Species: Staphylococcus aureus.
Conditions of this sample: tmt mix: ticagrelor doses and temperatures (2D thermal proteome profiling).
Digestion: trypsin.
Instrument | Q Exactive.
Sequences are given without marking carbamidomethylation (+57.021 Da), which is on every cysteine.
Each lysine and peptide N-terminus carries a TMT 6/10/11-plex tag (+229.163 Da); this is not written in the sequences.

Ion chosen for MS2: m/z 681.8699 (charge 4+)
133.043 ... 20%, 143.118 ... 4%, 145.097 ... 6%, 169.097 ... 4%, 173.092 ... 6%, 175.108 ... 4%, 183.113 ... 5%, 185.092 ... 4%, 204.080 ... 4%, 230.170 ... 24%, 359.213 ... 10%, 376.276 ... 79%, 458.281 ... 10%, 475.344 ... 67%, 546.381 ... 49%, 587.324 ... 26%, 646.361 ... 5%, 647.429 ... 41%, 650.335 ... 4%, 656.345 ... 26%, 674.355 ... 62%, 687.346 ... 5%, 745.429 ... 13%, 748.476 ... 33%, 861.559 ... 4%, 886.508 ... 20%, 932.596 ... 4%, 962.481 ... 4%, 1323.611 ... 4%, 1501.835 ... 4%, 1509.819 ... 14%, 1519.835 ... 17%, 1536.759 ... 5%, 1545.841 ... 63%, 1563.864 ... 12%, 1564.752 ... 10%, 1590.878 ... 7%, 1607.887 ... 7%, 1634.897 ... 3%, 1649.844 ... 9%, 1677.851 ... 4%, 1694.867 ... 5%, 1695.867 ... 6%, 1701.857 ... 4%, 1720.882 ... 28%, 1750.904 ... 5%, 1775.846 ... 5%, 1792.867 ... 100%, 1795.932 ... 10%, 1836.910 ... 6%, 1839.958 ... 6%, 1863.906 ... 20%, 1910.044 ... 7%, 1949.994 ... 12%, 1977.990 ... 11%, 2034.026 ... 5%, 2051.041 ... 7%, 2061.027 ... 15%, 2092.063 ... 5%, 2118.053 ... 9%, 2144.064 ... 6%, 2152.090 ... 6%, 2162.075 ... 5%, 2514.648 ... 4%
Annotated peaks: none made
Top candidate: unknown